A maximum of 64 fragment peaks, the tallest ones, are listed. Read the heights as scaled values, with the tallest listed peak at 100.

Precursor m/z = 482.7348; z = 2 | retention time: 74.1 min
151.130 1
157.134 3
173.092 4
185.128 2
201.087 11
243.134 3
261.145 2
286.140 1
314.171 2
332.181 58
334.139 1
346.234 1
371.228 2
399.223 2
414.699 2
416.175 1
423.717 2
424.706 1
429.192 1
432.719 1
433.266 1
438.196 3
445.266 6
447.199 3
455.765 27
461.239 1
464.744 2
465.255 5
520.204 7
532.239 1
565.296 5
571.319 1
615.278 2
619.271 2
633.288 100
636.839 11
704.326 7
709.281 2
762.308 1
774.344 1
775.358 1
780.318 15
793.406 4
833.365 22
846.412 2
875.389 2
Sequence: AFDDAIAEL
Certainty: 99%
Runners-up: -
Molecular formula: C43H65N9O16; Calculated monoisotopic mass: 963.4549 Da; Mass error: +0.1 ppm; Intensity explained: 68%; Backbone bonds with an ion: 5 of 8; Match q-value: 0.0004
Fragment assignments:
- 261.145: y2 +EL
- 332.181: y3 +A
- 445.266: y4 +I
- 334.139: b3 +AFD
- 520.204: b5 +DA
- 633.288: b6 +I
- 704.326: b7 +A
- 833.365: b8 +E
- 243.134: y2-H2O
- 314.171: y3-H2O
- 615.278: b6-H2O
- 157.134: AI-CO internal
- 173.092: AE-CO internal
- 185.128: AI internal
- 201.087: AE internal
Probably co-isolated: AFDPTSTLL (2+), giving y3 346.234, y4 433.266, b5 532.239, b6 619.271

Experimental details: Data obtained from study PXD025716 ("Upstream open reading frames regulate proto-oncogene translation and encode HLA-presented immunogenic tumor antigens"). Organism: Homo sapiens. The peptides were measured without protease digestion. Note that fragmentation was by CID.